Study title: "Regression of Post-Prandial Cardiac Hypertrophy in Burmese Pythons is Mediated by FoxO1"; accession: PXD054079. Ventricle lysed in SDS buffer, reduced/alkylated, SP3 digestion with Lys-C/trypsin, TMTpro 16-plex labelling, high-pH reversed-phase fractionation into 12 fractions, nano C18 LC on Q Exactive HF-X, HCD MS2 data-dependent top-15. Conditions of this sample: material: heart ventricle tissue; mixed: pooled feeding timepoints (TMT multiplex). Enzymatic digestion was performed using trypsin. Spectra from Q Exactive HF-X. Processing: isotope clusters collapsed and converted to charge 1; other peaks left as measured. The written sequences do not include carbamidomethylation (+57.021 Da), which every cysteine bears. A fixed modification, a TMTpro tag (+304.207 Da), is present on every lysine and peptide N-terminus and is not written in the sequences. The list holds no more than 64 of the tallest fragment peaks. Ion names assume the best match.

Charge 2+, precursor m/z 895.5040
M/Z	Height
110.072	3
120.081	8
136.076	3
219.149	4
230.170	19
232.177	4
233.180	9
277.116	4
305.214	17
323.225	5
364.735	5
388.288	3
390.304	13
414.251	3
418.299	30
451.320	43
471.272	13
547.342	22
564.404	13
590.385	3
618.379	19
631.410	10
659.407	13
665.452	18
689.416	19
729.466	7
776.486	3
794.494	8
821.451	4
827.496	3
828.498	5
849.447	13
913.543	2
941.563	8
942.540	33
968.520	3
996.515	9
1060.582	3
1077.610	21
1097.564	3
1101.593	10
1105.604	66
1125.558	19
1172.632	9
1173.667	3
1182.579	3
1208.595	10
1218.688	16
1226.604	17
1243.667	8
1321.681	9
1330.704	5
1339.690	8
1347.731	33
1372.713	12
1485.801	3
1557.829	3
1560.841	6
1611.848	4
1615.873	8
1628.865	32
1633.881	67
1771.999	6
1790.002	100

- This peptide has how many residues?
  The peptide is 10 residues long.

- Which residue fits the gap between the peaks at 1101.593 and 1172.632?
  The residue matching the gap of 71.039 is alanine (A), residue mass 71.037.

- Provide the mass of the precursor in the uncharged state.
  Evaluating 2 × (m/z − 1.00728) gives 1788.993 Da.

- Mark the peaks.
  y1: 451.320
y2: 564.404
y3: 665.452
y4: 794.494
y5: 941.563
y6: 1101.593
y7: 1172.632
y8: 1243.667
y9: 1372.713
b1: 418.299
b2: 547.342
b3: 618.379
b4: 689.416
b5: 849.447
b6: 996.515
b7: 1125.558
b8: 1226.604
b9: 1339.690
y4-H2O: 776.486
b8-H2O: 1208.595
b9-H2O: 1321.681
a1: 390.304
a3: 590.385
a5: 821.451
a6: 968.520
a7: 1097.564
p: 1790.002
imm F: 120.081
intact tag: 305.214

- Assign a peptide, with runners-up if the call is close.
  IEAACFETIK
Confidence: 0.99

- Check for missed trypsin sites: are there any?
  Count: 0.

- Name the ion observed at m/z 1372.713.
  m/z 1372.713 is assigned as y9, that is, the last 9 residues (EAACFETIK), charge 1+.

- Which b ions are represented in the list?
  b1, b2, b3, b4, b5, b6, b7, b8 and b9.